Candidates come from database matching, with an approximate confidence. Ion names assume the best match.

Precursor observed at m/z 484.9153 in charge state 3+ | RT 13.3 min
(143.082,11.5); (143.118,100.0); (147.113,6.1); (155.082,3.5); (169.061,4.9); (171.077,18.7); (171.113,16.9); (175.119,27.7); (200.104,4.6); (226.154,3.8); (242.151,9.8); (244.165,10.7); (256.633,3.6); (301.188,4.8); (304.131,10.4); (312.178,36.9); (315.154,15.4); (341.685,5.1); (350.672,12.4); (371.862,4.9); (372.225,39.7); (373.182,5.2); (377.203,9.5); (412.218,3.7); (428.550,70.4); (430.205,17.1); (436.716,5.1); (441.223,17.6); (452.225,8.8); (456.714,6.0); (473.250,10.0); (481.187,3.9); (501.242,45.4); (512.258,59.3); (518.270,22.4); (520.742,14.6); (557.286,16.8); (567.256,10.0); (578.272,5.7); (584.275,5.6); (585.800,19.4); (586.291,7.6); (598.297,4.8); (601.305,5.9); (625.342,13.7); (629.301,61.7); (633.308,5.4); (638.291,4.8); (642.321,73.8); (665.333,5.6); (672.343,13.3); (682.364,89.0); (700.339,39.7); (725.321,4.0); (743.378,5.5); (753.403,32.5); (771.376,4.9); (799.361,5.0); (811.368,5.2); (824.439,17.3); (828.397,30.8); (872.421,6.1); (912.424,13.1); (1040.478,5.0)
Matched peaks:
175.119 y1
312.178 y2
441.223 y3
512.258 y4
256.633 y4++
625.342 y5
682.364 y6
341.685 y6++
753.403 y7
377.203 y7++
824.439 y8
373.182 b3
430.205 b4
501.242 b5
629.301 b6
315.154 b6++
700.339 b7
350.672 b7++
771.376 b8
828.397 b9
665.333 y6-NH3
811.368 b9-NH3
473.250 a5
601.305 a6
672.343 a7
743.378 a8
143.082 internal-AA
143.118 internal-GL-CO
171.113 internal-GL
200.104 internal-AQ
242.151 internal-AGL
Peptide matches:
1. RSEGAQAAGLAEHR: 0.99
Mods: none
Molecular formula: C58H97N23O21
Bonds covered: 11 of 13
Source protein: Paternally-expressed gene 3 protein (PEG3, Q6H236)
Protein's organism: Bos taurus
Neutral mass: 1451.724 Da

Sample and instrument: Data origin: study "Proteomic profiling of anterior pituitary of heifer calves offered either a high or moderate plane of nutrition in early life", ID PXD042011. Species of origin: Bos taurus. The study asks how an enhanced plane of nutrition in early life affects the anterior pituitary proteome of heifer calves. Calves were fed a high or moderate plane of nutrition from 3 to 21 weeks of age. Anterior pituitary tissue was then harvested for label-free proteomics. The sample: material: anterior pituitary; treatment: high plane of nutrition; time: 21 weeks of age. Proteolysis was carried out with trypsin. MS2 spectra: HCD, acquired on Q Exactive HF.